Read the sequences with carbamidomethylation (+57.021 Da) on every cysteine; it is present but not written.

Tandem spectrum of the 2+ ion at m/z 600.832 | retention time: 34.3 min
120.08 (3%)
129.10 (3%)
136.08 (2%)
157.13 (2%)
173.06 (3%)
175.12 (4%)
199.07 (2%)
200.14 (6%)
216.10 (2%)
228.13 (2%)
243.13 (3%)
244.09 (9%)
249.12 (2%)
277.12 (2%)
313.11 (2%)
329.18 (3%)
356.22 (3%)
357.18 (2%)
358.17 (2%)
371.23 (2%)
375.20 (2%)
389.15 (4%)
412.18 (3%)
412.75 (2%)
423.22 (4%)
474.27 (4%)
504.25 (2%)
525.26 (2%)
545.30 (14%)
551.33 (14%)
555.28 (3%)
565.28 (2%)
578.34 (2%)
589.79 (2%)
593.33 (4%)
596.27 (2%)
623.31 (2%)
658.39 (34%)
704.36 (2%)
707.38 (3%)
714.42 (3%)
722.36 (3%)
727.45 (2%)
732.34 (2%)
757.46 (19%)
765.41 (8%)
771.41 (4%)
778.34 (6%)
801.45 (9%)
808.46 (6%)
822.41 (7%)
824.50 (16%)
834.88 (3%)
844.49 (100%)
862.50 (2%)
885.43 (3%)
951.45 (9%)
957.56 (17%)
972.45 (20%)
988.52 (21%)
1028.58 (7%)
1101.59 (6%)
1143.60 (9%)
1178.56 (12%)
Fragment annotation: 175.12 y1, 375.20 y3, 474.27 y4, 545.30 y5, 658.39 y6, 757.46 y7, 844.49 y8, 957.56 y9, 173.06 b2, 244.09 b3, 357.18 b4, 358.17 y3-NH3, 525.26 b6-H2O, 808.46 b9-H2O, 216.10 a3, 329.18 a4, 371.23 internal AISV
Match: N[Deamidated]GAISVIAVAER - 0.98
Modifications: deamidation on N1; Chemical formula: C51H89N15O18; Calculated mass: 1199.6510 Da; Intensity explained: 49%; Bond coverage: 9 of 11; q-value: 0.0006; Measured neutral mass: 1199.649 Da

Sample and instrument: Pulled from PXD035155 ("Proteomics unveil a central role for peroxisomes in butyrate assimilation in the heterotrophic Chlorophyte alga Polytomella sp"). Species sampled: Polytomella sp. SAG 198.80. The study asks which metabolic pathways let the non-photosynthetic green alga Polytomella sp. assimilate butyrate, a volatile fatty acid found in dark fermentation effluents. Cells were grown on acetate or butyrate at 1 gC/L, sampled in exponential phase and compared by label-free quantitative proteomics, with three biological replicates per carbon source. Sample conditions: strain: SAG 198.80; material: cells; medium: HBP medium with butyrate (1 gC/L); time: exponential growth phase. Digested with trypsin. MS/MS acquired on Q Exactive HF.